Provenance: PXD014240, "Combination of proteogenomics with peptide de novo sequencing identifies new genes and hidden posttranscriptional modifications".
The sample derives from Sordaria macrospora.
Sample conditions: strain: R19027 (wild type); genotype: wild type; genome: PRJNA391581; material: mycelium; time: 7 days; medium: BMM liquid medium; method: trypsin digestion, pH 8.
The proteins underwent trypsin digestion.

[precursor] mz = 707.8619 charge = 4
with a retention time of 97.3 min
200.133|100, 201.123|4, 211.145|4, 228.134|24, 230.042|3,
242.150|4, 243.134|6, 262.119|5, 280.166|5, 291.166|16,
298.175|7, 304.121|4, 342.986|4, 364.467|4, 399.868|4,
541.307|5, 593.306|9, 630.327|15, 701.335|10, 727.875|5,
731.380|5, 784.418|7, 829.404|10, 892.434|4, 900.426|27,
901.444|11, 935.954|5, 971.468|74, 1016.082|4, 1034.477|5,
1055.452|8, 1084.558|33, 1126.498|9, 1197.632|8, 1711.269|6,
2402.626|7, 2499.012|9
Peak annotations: 291.166 -> y3 +GSK, 541.307 -> y5 +HI, 701.335 -> y6 +C[+57.0215], 829.404 -> y7 +Q, 900.426 -> y8 +A, 971.468 -> y9 +A, 1084.558 -> y10 +L, 1197.632 -> y11 +L, 727.875 -> y13^2+ +EQ, 784.418 -> y14^2+ +I, 935.954 -> y17^2+ +STD, 228.134 -> b2 +NL, 201.123 -> int SI, 211.145 -> int LP, 242.150 -> int QL, 243.134 -> int IE, 262.119 -> int FN, 280.166 -> int LPS-H2O, 298.175 -> int LPS, 630.327 -> int PSIFNA
Hits: {"NLPSIFNATSTDIEQLLAAQC[+57.0215]HIGSK": "90%"}
Formula: C122H198N34O41S | Monoisotopic mass: 2827.4174 Da | Explained intensity: 58% | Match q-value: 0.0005 | Protein's organism: Sordaria macrospora | Observed mass: 2827.418 Da | Peptide ends: one end was not made by the enzyme